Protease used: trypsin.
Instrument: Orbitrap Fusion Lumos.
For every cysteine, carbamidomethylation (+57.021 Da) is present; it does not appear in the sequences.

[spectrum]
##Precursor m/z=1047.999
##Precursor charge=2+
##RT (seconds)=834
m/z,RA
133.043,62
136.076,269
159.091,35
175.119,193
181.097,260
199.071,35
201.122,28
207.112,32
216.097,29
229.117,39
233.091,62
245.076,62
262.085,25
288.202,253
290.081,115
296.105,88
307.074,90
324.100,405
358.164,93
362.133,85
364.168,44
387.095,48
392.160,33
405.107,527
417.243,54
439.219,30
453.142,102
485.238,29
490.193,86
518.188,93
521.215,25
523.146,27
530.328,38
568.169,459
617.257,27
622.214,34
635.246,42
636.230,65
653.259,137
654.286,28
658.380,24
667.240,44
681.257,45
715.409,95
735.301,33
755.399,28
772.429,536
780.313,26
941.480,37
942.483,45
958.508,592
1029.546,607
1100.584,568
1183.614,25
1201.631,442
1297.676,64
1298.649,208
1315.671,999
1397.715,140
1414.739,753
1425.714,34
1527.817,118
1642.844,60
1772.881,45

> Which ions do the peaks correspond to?
y1 at 175.119, y2 at 288.202, y3 at 417.243, y4 at 530.328, y5 at 658.380, y6 at 715.409, y7 at 772.429, y8 at 958.508, y9 at 1029.546, y10 at 1100.584, y11 at 1201.631, y12 at 1315.671, y13 at 1414.739, y14 at 1527.817, y15 at 1642.844, b2 at 324.100, b3 at 453.142, b4 at 568.169, b5 at 681.257, y7-NH3 at 755.399, y8-NH3 at 941.480, y11-H2O at 1183.614, y12-NH3 at 1298.649, y13-NH3 at 1397.715, a2 at 296.105, a5 at 653.259, internal DI-CO at 201.122, internal NT at 216.097, internal DI at 229.117, internal ED at 245.076, internal CE-CO at 262.085, internal CE at 290.081, internal CED-H2O at 387.095, internal CED at 405.107, internal CEDI at 518.188, immonium C(cam) at 133.043, immonium Y at 136.076, immonium W at 159.091

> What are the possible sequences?
YCEDIVNTAAWGGQLELR
Confidence in the match: very high
Close rivals: none close

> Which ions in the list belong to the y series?
y1, y2, y3, y4, y5, y6, y7, y8, y9, y10, y11, y12, y13, y14 and y15.

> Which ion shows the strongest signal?
The peak at m/z 1315.671 is y12: the last 12 residues (NTAAWGGQLELR), charge 1+.

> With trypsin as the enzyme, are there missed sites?
None were missed.

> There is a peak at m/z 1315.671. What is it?
m/z 1315.671 is due to y12, that is, the last 12 residues (NTAAWGGQLELR), charge 1+.